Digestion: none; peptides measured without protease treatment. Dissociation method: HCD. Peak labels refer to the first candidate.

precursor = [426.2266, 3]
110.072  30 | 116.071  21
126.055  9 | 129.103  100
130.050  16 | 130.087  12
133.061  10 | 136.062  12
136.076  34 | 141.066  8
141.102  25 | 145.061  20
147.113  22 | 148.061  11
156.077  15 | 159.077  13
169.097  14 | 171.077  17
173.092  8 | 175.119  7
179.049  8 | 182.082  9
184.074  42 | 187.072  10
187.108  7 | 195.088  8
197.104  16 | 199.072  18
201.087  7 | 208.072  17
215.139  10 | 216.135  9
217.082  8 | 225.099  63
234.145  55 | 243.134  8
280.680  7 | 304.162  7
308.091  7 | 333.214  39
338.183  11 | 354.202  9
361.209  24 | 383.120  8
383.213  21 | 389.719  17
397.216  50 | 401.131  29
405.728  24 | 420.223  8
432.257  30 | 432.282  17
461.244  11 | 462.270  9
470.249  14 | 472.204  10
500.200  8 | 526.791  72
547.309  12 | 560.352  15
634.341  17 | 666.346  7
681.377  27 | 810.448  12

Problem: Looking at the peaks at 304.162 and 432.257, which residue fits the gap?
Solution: Between the peaks lies a gap of 128.095, matching lysine (K), for which the residue mass is 128.095.

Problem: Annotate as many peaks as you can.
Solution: y1 = 148.061; y2 = 304.162; y3 = 432.257; y4 = 560.352; y4++ = 280.680; y6 = 810.448; y6++ = 405.728; y7++ = 470.249; y8++ = 526.791; b2 = 225.099; b3 = 338.183; y1-H2O = 130.050; y6-NH3++ = 397.216; y7-H2O++ = 461.244; a2 = 197.104; p-H2O+++ = 420.223; Imm-H = 110.072; Imm-Y = 136.076

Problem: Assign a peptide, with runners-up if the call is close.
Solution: SHLESYKKRE
Probability correct: 0.99

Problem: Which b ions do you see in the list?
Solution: b2 and b3.

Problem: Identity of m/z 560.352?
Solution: For m/z 560.352, the assignment is y4: the last 4 residues (KKRE), charge 1+.